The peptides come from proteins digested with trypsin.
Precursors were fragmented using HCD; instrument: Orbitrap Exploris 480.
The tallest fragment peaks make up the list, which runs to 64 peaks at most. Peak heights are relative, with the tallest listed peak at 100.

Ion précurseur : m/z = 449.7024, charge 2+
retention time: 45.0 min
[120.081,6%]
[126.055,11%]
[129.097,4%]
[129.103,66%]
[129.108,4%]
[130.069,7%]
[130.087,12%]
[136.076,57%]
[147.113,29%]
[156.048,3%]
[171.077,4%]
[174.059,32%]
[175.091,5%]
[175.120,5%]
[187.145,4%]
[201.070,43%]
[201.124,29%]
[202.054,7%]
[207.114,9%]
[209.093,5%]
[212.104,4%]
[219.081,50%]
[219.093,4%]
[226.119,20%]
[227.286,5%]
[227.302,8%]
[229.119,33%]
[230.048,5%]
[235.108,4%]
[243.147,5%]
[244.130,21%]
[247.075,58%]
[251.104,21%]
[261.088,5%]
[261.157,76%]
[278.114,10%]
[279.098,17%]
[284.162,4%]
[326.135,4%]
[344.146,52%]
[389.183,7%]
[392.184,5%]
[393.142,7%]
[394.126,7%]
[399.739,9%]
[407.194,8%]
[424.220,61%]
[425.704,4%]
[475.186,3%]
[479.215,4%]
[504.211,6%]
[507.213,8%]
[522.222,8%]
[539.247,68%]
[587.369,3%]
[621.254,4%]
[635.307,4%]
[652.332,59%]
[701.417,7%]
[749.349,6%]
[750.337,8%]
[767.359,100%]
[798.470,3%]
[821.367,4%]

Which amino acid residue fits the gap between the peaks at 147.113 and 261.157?
A difference of 114.044 is observed; it matches asparagine (N), residue mass 114.043.

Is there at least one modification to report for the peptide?
None to report.

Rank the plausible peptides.
* MDIDYNK (prob. 99%)

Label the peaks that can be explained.
129.103 [y_1-H2O], 130.087 [y_1-NH3], 136.076 [Y immonium], 147.113 [y_1], 201.124 [int. DI-CO], 219.081 [a_2], 229.119 [int. DI], 243.147 [y_2-H2O], 244.130 [y_2-NH3], 247.075 [b_2], 251.104 [int. DY-CO], 261.157 [y_2], 278.114 [int. YN], 279.098 [int. DY], 344.146 [int. DID], 392.184 [int. IDY], 393.142 [int. DYN], 407.194 [y_3-NH3], 424.220 [y_3], 475.186 [b_4], 507.213 [int. DIDY], 522.222 [y_4-NH3], 539.247 [y_4], 635.307 [y_5-NH3], 652.332 [y_5], 749.349 [y_6-H2O], 750.337 [y_6-NH3], 767.359 [y_6]

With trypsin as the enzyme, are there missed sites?
None present.

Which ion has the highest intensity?
mz=767.359; ion=y_6; description=the last 6 residues (DIDYNK), charge 1+

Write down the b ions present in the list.
b2 and b4.